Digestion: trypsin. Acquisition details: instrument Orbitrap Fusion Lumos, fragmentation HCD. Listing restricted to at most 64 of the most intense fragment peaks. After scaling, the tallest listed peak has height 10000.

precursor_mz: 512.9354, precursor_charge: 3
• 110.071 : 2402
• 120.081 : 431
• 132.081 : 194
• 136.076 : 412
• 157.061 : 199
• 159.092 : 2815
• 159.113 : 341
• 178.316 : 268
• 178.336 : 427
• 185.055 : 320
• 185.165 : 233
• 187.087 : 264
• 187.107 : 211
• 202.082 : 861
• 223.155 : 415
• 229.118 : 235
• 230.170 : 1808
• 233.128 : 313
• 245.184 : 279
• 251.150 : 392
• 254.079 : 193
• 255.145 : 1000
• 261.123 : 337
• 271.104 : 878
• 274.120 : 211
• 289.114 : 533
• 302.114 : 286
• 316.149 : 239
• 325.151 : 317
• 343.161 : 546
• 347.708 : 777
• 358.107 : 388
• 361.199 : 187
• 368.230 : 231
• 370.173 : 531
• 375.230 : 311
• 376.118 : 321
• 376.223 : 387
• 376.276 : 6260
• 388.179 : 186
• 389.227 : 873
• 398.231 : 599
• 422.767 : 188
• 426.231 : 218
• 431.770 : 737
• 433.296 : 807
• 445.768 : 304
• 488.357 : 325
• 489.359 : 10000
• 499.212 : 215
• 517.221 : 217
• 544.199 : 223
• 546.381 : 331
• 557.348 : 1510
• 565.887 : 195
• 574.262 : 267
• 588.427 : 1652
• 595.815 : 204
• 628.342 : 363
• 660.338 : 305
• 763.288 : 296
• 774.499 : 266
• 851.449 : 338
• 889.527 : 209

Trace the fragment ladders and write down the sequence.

The neutral mass is 1535.784 Da for the 3+ precursor at m/z 512.9354.

y fragments, read from the C-terminus, starting with one water and one proton (19.018):
y1 376.276: +357.258 = K(+229.16)
y2 489.359: +113.083 = L/I
y3 588.427: +99.068 = V
y4 774.499: +186.072 = W
y5 889.527: +115.028 = D
Whole peptide (MH+) minus the last y ion: 647.26 = an open gap

b ions, from the N-terminus, starting at a proton (1.007):
b2 202.082: +201.075 = a gap (could be N + S, in either order)
b3 289.114: +87.032 = S
b4 388.179: +99.065 = V
b5 517.221: +129.042 = E
b7 763.288: +246.067 = a gap (could be D + M, in either order)

Between the cleavages of b 517.221 and y 889.527, by the precursor mass: 131.05 = M

From these steps alone: (201.075 Da)SVEMDWVLK(tmt). I and L are not distinguished.

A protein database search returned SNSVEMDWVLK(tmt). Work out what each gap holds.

The gap of 201.075 is SN, calculated 201.075.
Calculated mass 1535.786 Da; observed 1535.784 Da.

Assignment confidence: 0.99
Annotation: y1 (376.276), y2 (489.359), y2++ (245.184), y3 (588.427), y4 (774.499), y5 (889.527), b2 (202.082), b3 (289.114), b4 (388.179), b5 (517.221), b7 (763.288), b2-NH3 (185.055), b3-H2O (271.104), b4-H2O (370.173), b5-H2O (499.212), a3 (261.123), internal SV-CO (159.113), internal SV (187.107), internal VE (229.118), internal DW-CO (274.120), internal DW (302.114), internal SVE (316.149), internal EMD-H2O (358.107), internal EMD (376.118), immonium W (159.092), cleaved tag (230.170)